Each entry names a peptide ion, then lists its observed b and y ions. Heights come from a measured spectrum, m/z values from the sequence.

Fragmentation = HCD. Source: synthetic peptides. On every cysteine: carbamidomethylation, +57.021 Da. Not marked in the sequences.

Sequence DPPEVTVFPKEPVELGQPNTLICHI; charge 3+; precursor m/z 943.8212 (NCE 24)
(1394.710) 4 "y12+"
(1309.188) 23 "y23++"
(1265.667) 5 "y11+"
(1260.662) 4 "y22++"
(1239.626) 5 "b11+"
(1196.141) 11 "y21++"
(1152.583) 21 "y10+"
(1146.606) 35 "y20++"
(1096.083) 12 "y19++"
(1095.562) 7 "y9+"
(1046.548) 36 "y18++"
(973.014) 36 "y17++"
(967.503) 100 "y8+"
(931.980) 30 "b17++"
(924.488) 3 "y16++"
(885.435) 31 "b8+"
(870.450) 3 "y7+"
(867.951) 8 "b16++"
(860.440) 2 "y15++"
(839.440) 22 "b15++"
(795.919) 9 "y14++"
(782.898) 11 "b14++"
(756.407) 5 "y6+"
(738.367) 21 "b7+"
(718.377) 4 "b13++"
(697.858) 2 "y12++"
(668.843) 2 "b12++"
(655.360) 5 "y5+"
(639.298) 12 "b6+"
(633.337) 8 "y11++"
(620.316) 4 "b11++"
(548.284) 5 "y9++"
(542.276) 11 "y4+"
(538.251) 30 "b5+"
(484.255) 38 "y8++"
(439.182) 21 "b4+"
(429.191) 17 "y3+"
(310.140) 8 "b3+"
(269.161) 6 "y2+"
(213.087) 22 "b2+"

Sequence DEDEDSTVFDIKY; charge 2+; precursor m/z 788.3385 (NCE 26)
(1331.600) 49 "y11+"
(1216.573) 17 "y10+"
(1153.417) 10 "b10+"
(1087.531) 43 "y9+"
(972.504) 39 "y8+"
(891.321) 16 "b8+"
(885.472) 20 "y7+"
(784.424) 22 "y6+"
(691.205) 9 "b6+"
(685.356) 62 "y5+"
(604.173) 24 "b5+"
(538.287) 34 "y4+"
(489.146) 17 "b4+"
(423.260) 37 "y3+"
(360.104) 61 "b3+"
(310.176) 100 "y2+"
(245.077) 81 "b2+"
(182.081) 10 "y1+"

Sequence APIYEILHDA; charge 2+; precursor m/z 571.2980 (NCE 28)
(1070.552) 4 "y9+"
(973.499) 33 "y8+"
(937.514) 1 "b8+"
(860.415) 66 "y7+"
(800.455) 4 "b7+"
(697.352) 25 "y6+"
(687.371) 5 "b6+"
(574.287) 6 "b5+"
(568.309) 14 "y5+"
(535.779) 100 "y9++"
(526.774) 12 "b9++"
(487.253) 5 "y8++"
(469.261) 8 "b8++"
(455.225) 13 "y4+"
(445.245) 6 "b4+"
(342.141) 30 "y3+"
(282.181) 22 "b3+"
(205.082) 4 "y2+"
(169.097) 48 "b2+"

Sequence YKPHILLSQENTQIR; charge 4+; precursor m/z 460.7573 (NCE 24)
(1080.620) 5 "b9+"
(952.561) 5 "b8+"
(865.529) 12 "b7+"
(760.395) 17 "y6+"
(752.445) 14 "b6+"
(712.880) 3 "b12++"
(662.356) 29 "b11++"
(639.361) 10 "b5+"
(631.352) 75 "y5+"
(605.335) 54 "b10++"
(540.814) 76 "b9++"
(526.277) 29 "b4+"
(517.309) 100 "y4+"
(476.784) 68 "b8++"
(475.589) 25 "b12+++"
(433.268) 69 "b7++"
(416.262) 76 "y3+"
(403.892) 3 "b10+++"
(389.218) 3 "b3+"
(376.726) 36 "b6++"
(360.878) 3 "b9+++"
(320.184) 25 "b5++"
(318.192) 5 "b8+++"
(316.180) 7 "y5++"
(292.166) 36 "b2+"
(288.203) 69 "y2+"
(263.642) 3 "b4++"
(259.158) 19 "y4++"
(175.119) 31 "y1+"

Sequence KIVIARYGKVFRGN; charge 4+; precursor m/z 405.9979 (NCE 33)
(940.500) 1 "y8+"
(901.562) 5 "b8+"
(720.415) 1 "y6+"
(690.399) 45 "y12++"
(640.865) 100 "y11++"
(592.320) 14 "y5+"
(584.323) 48 "y10++"
(548.804) 2 "y9++"
(515.332) 2 "b9++"
(498.296) 7 "y13+++"
(493.252) 47 "y4+"
(460.602) 12 "y12+++"
(451.285) 3 "b8++"
(427.579) 5 "y11+++"
(346.183) 6 "y3+"
(341.255) 2 "b3+"
(296.664) 4 "y5++"
(242.186) 3 "b2+"
(133.061) 7 "y1+"

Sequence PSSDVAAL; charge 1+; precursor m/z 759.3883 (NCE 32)
(628.294) 12 "b7+"
(557.257) 23 "b6+"
(486.219) 31 "b5+"
(387.151) 100 "b4+"
(274.176) 1 "y3+"
(272.124) 8 "b3+"
(203.139) 2 "y2+"
(185.092) 11 "b2+"

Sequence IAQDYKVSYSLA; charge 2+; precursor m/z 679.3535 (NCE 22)
(1268.652) 4 "b11+"
(1244.616) 23 "y11+"
(1173.579) 31 "y10+"
(1155.568) 100 "b10+"
(1068.536) 34 "b9+"
(1045.520) 55 "y9+"
(930.493) 23 "y8+"
(905.473) 25 "b8+"
(818.441) 21 "b7+"
(767.430) 21 "y7+"
(719.372) 8 "b6+"
(639.335) 5 "y6+"
(634.830) 48 "b11++"
(622.812) 14 "y11++"
(591.277) 37 "b5+"
(587.293) 89 "y10++"
(578.288) 100 "b10++"
(540.266) 10 "y5+"
(534.772) 5 "b9++"
(453.234) 13 "y4+"
(428.214) 20 "b4+"
(313.187) 31 "b3+"
(290.171) 24 "y3+"
(203.139) 48 "y2+"
(185.128) 31 "b2+"

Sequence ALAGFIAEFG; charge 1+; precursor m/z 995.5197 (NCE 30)
(773.419) 8 "b8+"
(644.377) 11 "b7+"
(573.340) 21 "b6+"
(536.271) 4 "y5+"
(460.255) 100 "b5+"
(423.187) 2 "y4+"
(352.150) 3 "y3+"
(313.187) 24 "b4+"
(256.166) 7 "b3+"
(223.108) 14 "y2+"
(185.128) 19 "b2+"

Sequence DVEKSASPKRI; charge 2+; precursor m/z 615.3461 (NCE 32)
(1015.589) 17 "y9+"
(942.489) 1 "b9+"
(886.547) 25 "y8+"
(758.452) 100 "y7+"
(717.341) 3 "b7+"
(671.420) 35 "y6+"
(630.309) 5 "b6+"
(600.383) 26 "y5+"
(557.833) 23 "y10++"
(549.799) 12 "b10++"
(513.351) 22 "y4+"
(508.298) 42 "y9++"
(472.240) 4 "b4+"
(443.777) 40 "y8++"
(379.730) 2 "y7++"
(344.145) 10 "b3+"
(288.203) 4 "y2+"
(215.103) 25 "b2+"

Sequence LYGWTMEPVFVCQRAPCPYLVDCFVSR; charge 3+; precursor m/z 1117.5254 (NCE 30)
(1537.711) 6 "y25++"
(1512.697) 4 "y12+"
(1416.160) 24 "y23++"
(1365.637) 18 "y22++"
(1300.116) 24 "y21++"
(1255.614) 8 "y10+"
(1235.595) 100 "y20++"
(1187.069) 4 "y19++"
(1137.534) 18 "y18++"
(1064.000) 10 "y17++"
(1014.466) 18 "y16++"
(995.498) 4 "y8+"
(934.451) 4 "y15++"
(882.414) 8 "y7+"
(881.386) 6 "b7+"
(870.421) 4 "y14++"
(783.345) 8 "y6+"
(752.344) 4 "b6+"
(668.318) 43 "y5+"
(628.311) 2 "y10++"
(621.303) 6 "b5+"
(520.255) 10 "b4+"
(334.176) 35 "b3+"
(277.155) 27 "b2+"
(262.151) 2 "y2+"
(175.119) 8 "y1+"